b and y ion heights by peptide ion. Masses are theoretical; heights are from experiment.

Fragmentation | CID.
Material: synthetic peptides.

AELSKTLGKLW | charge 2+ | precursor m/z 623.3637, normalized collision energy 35
(201.087 180) "b2" | (205.097 250) "y1" | (314.171 80) "b3" | (315.676 20) "b6++" | (318.181 400) "y2" | (372.219 20) "b7++" |
(401.203 110) "b4" | (423.266 60) "y7++" | (446.276 80) "y3" | (464.777 130) "b9++" | (466.782 70) "y8++" | (503.298 330) "y4" |
(521.319 999) "b10++" | (523.324 649) "y9++" | (529.298 160) "b5" | (587.845 110) "y10++" | (616.382 80) "y5" | (630.346 60) "b6" |
(717.429 320) "y6" | (743.430 210) "b7" | (800.451 100) "b8" | (845.524 110) "y7" | (928.546 490) "b9" | (932.556 250) "y8" |
(1041.630 450) "b10" | (1045.641 120) "y9"

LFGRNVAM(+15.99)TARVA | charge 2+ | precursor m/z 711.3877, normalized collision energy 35
(261.160 62) "b2" | (318.181 21) "b3" | (344.200 42) "b6++" | (345.224 83) "y3" | (368.195 42) "y7++" | (416.262 187) "y4" |
(417.729 42) "y8++" | (474.282 250) "b4" | (474.750 83) "y9++" | (503.761 42) "b9++" | (517.309 250) "y5" | (539.279 62) "b10++" |
(552.801 42) "y10++" | (581.311 146) "y11++" | (588.325 146) "b5" | (617.330 999) "b11++" | (654.846 166) "y12++" | (664.345 125) "y6" |
(666.864 937) "b12++" | (687.394 291) "b6" | (735.382 187) "y7" | (758.431 270) "b7" | (834.450 146) "y8" | (905.466 146) "b8" |
(948.493 312) "y9" | (1006.514 83) "b9" | (1077.551 104) "b10"

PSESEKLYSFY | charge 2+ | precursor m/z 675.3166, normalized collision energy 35
(314.135 160) "b3" | (329.150 589) "y2" | (329.656 70) "b6++" | (401.167 100) "b4" | (416.182 150) "y3" | (467.729 30) "b8++" |
(475.237 30) "y7++" | (511.245 60) "b9++" | (518.753 40) "y8++" | (530.209 450) "b5" | (579.245 220) "y4" | (583.274 10) "y9++" |
(584.780 480) "b10++" | (626.790 20) "y10++" | (658.304 360) "b6" | (692.329 80) "y5" | (771.388 460) "b7" | (820.424 300) "y6" |
(934.452 999) "b8" | (949.467 190) "y7" | (1021.484 809) "b9" | (1036.499 420) "y8" | (1165.541 370) "y9" | (1168.552 350) "b10" |
(1252.573 250) "y10"

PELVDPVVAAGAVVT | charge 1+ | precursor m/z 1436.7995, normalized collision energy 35
(554.282 10) "b5" | (849.472 40) "b8" | (883.525 80) "y10" | (920.509 40) "b9" | (991.546 100) "b10" | (1048.567 50) "b11" |
(1119.604 280) "b12" | (1218.673 839) "b13" | (1317.741 999) "b14"

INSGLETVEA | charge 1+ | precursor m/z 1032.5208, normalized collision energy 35
(372.188 28) "b4" | (485.272 14) "b5" | (548.256 42) "y5" | (614.314 97) "b6" | (715.362 97) "b7" | (805.394 97) "y8" |
(814.430 999) "b8" | (919.437 14) "y9" | (943.473 527) "b9"

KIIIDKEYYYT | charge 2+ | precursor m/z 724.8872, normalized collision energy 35
(242.186 40) "b2" | (283.129 120) "y2" | (355.270 120) "b3" | (356.242 20) "b6++" | (420.763 10) "b7++" | (446.192 40) "y3" |
(468.354 170) "b4" | (491.214 20) "y7++" | (502.295 30) "b8++" | (547.756 20) "y8++" | (583.381 280) "b5" | (604.298 50) "y9++" |
(609.255 100) "y4" | (660.840 150) "y10++" | (665.358 999) "b10++" | (711.476 130) "b6" | (738.298 20) "y5" | (840.519 110) "b7" |
(866.393 160) "y6" | (981.420 230) "y7" | (1003.582 240) "b8" | (1094.504 220) "y8" | (1166.646 360) "b9" | (1207.588 350) "y9" |
(1320.672 160) "y10" | (1329.709 20) "b10"

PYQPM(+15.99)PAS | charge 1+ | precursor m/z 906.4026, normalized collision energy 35
(274.140 70) "y3" | (389.182 150) "b3" | (421.175 20) "y4" | (486.235 10) "b4" | (518.228 999) "y5" | (633.270 390) "b5" |
(646.286 60) "y6" | (730.323 20) "b6" | (801.360 270) "b7" | (809.350 10) "y7"